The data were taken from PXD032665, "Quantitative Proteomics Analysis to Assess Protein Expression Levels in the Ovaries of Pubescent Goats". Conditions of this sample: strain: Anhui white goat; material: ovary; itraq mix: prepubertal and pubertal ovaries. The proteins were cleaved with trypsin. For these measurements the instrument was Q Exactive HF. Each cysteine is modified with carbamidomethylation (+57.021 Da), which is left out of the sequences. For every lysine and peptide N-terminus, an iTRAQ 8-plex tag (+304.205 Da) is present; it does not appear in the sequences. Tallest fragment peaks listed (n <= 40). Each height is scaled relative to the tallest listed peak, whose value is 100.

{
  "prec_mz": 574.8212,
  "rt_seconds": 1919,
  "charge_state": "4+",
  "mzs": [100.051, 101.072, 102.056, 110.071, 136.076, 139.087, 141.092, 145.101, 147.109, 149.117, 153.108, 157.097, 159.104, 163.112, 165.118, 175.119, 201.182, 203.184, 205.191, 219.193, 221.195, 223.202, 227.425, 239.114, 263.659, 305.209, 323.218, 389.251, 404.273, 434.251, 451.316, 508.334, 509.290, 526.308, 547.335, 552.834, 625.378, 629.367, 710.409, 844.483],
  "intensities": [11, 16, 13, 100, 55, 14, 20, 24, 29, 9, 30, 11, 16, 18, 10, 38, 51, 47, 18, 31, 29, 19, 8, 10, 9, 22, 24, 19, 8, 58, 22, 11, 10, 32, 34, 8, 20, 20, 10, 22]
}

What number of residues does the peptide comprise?
A total of 14 residues.

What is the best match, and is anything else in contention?
- EIYKDANTQVHTLR [very likely]

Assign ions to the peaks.
101.07: imm Q, 102.06: imm E, 110.07: imm H, 136.08: imm Y, 175.12: y1, 239.11: int HT, 263.66: y4^2, 389.25: y3, 434.25: b1, 509.29: y4-17, 526.31: y4, 547.34: b2, 625.38: y5, 629.37: b5^2, 710.41: b3